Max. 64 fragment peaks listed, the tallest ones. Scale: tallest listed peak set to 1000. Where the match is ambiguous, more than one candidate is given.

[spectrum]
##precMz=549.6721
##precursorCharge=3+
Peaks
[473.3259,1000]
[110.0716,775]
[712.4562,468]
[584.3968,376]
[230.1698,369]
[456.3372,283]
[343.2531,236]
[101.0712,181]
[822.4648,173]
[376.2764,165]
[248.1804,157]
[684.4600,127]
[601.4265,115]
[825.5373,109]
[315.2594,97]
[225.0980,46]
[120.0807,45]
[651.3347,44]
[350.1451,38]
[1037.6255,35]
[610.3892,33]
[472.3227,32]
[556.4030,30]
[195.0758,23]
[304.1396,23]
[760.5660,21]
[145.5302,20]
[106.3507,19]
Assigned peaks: imm Q 101.0712, imm H 110.0716, cleaved tag 230.1698, a1 315.2594, b1 343.2531, int PDH 350.1451, y1 376.2764, b2 456.3372, y2 473.3259, a3 556.4030, b3 584.3968, y3 610.3892, a4 684.4600, b4 712.4562, y5 822.4648, b5 825.5373, b7 1037.6255
Candidate: (tmt)-ILQQIPDHPK(tmt), 99%
Modified residues: a TMT 6/10/11-plex tag on the N-terminus and a TMT 6/10/11-plex tag on K10
Calculated monoisotopic mass: 1645.9921 Da
Precursor error: +1.4 ppm
Intensity explained: 89%
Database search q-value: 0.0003

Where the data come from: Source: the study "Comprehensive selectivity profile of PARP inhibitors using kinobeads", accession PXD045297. Sample source (organism): Homo sapiens. Recorded for this sample: material: lysate mix of HEK293, K-562, HepG2 cells and placenta; method: kinobeads pull-down, TMT labelled. Digestion enzyme: trypsin.